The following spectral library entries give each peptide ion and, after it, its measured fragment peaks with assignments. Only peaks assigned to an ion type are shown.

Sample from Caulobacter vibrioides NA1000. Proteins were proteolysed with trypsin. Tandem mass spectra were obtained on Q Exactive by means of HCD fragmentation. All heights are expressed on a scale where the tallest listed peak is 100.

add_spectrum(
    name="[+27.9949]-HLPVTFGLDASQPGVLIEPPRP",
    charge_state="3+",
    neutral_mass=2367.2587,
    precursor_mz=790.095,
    productMz=[166.0613, 199.1808, 216.0977, 227.1764, 254.1499, 279.1450, 286.1399, 367.2339, 369.2234, 433.2096, 447.2507, 449.2509, 466.2773, 475.2670, 537.8235, 558.3033, 576.3135, 595.3209, 609.3652, 705.3738, 708.4038, 723.3907, 780.4036, 821.4873, 893.4808, 920.5585, 1008.5208, 1074.6326, 1079.5511, 1148.5717, 1184.6381, 1276.6382, 1294.6456],
    ab=[13, 4, 9, 3, 21, 24, 5, 16, 4, 5, 3, 8, 94, 22, 18, 10, 13, 34, 4, 13, 49, 4, 17, 50, 14, 9, 25, 100, 16, 10, 3, 17, 24],
    label=["b1", "int(LI-CO)", "int(SQ)", "int(LI)", "int(PGV)", "b2", "int(GLD)", "int(PGVL)", "y3", "int(FGLD)", "b8++", "y4-NH3", "y4", "b4", "y10++", "b5-H2O", "b5", "y5", "int(PGVLIE)", "b6-H2O", "y6", "b6", "b7", "y7", "b8", "y8", "b9", "y10", "b10", "b11-H2O", "p++", "b12-H2O", "b12"]
)
Reliability: 85%